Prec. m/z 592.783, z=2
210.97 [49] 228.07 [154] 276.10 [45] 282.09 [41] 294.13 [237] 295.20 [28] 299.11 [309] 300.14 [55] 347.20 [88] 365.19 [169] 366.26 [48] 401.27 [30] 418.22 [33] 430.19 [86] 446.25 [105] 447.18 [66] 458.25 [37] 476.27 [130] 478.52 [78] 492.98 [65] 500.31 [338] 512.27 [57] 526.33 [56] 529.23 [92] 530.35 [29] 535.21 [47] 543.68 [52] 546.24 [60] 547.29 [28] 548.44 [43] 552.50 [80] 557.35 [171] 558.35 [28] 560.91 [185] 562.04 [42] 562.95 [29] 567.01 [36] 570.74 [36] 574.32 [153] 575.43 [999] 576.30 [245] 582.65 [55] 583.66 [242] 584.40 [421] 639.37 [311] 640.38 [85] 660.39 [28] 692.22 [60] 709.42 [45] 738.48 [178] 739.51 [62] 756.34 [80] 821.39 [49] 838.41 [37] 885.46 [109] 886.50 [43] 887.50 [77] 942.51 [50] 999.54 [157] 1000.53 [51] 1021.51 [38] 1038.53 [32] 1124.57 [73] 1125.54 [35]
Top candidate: ANNM(ox)VYETVK 0.99
Molecular formula: C50H81N13O18S
Bonds covered: 8 of 9
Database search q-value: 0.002
Cleavage: one end was not made by the enzyme
Residues the ladder does not order: T8-V9
Annotation:
282.09 b3-H2O
300.14 b3
347.20 y3
430.19 b4-NH3
447.18 b4
458.25 y4-H2O
476.27 y4
500.31 y8 2+
529.23 b5-NH3
530.35 b5-NH3 iso1
546.24 b5
547.29 b5 iso1
557.35 y9 2+
583.66 precursor-H2O 2+
639.37 y5
640.38 y5 iso1
692.22 b6-NH3
709.42 b6
738.48 y6
739.51 y6 iso1
821.39 b7-NH3
838.41 b7
885.46 y7
886.50 y7 iso1
999.54 y8
1000.53 y8 iso1
1021.51 b9-NH3
1038.53 b9

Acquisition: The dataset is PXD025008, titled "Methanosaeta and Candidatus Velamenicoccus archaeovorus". Conditions of this sample: run type: fraction series; organism: Methanosaeta and Candidatus Velamenicoccus archaeovorus (enrichment culture); material: cells; medium: methanogenic medium with limonene as carbon source; fraction: gel slice 10. Proteolytic enzyme: trypsin. The instrument was LTQ Orbitrap Velos, and the fragmentation method was CID. Fragment masses are of low resolution, good to about 0.5 m/z.